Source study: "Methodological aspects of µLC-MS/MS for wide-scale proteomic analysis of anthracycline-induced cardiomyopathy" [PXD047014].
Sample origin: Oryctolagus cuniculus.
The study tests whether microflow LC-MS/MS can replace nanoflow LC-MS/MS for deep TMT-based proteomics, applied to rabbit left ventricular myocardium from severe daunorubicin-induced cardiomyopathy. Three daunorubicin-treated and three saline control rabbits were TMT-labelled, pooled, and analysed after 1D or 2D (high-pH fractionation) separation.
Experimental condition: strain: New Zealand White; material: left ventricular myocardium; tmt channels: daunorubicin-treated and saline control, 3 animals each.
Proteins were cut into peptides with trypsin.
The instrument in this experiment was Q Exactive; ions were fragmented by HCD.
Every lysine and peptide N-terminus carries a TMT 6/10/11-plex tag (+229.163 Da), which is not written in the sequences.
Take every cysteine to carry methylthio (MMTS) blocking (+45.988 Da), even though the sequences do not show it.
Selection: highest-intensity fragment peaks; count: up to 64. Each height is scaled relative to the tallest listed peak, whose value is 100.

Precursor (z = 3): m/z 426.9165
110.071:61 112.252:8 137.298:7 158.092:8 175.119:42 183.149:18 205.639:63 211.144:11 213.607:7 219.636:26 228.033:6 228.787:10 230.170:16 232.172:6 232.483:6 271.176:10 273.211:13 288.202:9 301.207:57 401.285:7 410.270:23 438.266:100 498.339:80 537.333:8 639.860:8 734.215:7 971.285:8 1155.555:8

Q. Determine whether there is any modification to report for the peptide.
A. Modifications to report: none.

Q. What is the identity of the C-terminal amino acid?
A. Arginine [R].

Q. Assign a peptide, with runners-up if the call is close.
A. AHVEDPLLR [near certain, 99%]

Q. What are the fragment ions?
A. 438.266 b2; 498.339 y4; 110.071 immonium H; 301.207 b1; 175.119 y1; 219.636 b2(2+); 410.270 a2; 183.149 internal PL-CO; 230.170 cleaved tag; 273.211 a1; 211.144 internal PL; 271.176 y2-NH3; 288.202 y2; 537.333 b3; 158.092 y1-NH3; 401.285 y3

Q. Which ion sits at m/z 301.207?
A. At m/z 301.207: b1, corresponding to the first residue (A), charge 1+.

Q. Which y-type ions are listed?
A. y1, y2, y3 and y4.

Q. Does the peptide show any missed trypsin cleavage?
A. Zero.

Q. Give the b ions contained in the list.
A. b1, b2 and b3.